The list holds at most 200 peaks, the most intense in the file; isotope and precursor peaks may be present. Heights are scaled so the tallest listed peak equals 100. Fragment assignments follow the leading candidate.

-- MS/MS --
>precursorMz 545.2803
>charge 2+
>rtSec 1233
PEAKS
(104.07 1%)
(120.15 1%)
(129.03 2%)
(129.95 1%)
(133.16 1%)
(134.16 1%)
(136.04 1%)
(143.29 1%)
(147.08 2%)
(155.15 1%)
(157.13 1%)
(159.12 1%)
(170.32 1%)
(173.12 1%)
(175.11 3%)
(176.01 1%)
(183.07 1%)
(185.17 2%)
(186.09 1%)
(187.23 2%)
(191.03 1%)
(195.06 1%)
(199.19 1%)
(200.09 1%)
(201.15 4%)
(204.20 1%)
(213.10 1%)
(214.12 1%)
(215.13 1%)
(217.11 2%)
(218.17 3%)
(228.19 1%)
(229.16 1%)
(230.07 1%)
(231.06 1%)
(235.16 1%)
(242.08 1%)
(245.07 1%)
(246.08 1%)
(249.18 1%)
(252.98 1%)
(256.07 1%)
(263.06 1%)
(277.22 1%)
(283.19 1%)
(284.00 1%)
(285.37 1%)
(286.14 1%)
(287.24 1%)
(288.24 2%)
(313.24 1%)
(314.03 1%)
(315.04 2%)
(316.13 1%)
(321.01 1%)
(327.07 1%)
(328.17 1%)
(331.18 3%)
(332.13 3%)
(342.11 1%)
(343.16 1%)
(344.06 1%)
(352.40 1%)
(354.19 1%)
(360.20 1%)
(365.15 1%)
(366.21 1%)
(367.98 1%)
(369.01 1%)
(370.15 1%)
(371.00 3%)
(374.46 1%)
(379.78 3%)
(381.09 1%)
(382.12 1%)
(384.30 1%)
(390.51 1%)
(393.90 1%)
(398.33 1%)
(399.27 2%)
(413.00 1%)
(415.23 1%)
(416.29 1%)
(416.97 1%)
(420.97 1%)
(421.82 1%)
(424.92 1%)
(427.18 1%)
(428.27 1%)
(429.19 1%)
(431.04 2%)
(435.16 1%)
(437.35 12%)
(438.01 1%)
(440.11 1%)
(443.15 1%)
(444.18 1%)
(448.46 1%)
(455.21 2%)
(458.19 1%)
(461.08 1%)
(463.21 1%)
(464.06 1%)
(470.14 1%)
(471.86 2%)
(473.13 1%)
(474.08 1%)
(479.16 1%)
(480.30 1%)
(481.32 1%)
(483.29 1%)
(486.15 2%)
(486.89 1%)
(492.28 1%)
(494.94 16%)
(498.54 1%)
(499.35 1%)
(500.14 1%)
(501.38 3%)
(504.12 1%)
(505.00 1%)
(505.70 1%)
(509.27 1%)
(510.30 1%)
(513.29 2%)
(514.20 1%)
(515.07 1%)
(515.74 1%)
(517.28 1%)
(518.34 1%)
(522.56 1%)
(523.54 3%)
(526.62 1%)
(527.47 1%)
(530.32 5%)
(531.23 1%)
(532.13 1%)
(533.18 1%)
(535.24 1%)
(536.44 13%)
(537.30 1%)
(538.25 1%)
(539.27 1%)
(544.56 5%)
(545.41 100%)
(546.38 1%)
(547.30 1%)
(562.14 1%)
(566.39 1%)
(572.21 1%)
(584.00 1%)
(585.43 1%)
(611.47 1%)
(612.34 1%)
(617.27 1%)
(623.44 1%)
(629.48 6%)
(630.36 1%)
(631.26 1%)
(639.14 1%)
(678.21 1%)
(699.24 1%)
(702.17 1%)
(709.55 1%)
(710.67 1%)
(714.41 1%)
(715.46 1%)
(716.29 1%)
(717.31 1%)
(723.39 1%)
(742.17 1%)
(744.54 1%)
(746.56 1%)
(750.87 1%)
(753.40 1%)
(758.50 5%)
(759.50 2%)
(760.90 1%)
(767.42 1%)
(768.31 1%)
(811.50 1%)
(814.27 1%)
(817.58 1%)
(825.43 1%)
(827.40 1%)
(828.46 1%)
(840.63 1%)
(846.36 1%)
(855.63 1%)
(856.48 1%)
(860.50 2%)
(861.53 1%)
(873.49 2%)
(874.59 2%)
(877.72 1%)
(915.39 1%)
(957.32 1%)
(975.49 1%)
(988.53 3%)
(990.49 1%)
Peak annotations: y1 (175.11), y2 (288.24), y3 (416.29), y4 (530.32), y5 (629.48), y6 (758.50), y6++ (379.78), y7 (873.49), y7++ (437.35), y8 (988.53), y8++ (494.94), b2 (217.11), b3 (332.13), b4 (461.08), y3-NH3 (399.27), y4-NH3 (513.29), b3-H2O (314.03), b4-H2O (443.15), prec-H2O++ (536.44), y4 isotope (531.23), y5 isotope (630.36), y6 isotope (759.50)
First choice: TDDEVNKIR
Reliability: very strong
Chemical formula: C44H76N14O18
Calculated monoisotopic mass: 1088.5462 Da
Precursor error: -0.1 ppm
From protein: Small ribosomal subunit protein uS13 (rpsM, B8I805)
Residues: 49-57
Organism: Ruminiclostridium cellulolyticum
Observed mass: 1088.546 Da
Termini: one end was not made by the enzyme
Residues the ladder does not order: none

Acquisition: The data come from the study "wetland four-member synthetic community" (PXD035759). Cell pellets lysed in SDS/DTT buffer at 60 °C, TCA/acetone precipitation, filter-aided sample preparation with Trypsin/LysC digestion; 2D-LC-MS/MS, label-free, on an Orbitrap instrument. Conditions of this sample: organism: Ruminiclostridium cellulolyticum + Desulfovibrio vulgaris + Methanospirillum hungatei + Methanosaeta concilii; strain: H10 + Hildenborough + JF-1 + GP6; material: cells (quad-culture cell pellet); medium: modified VM medium with 10 g/L cellulose. Digestion protease: trypsin. Acquisition: HCD on LTQ Orbitrap Elite. Expect fragment mass errors of up to 0.5 m/z.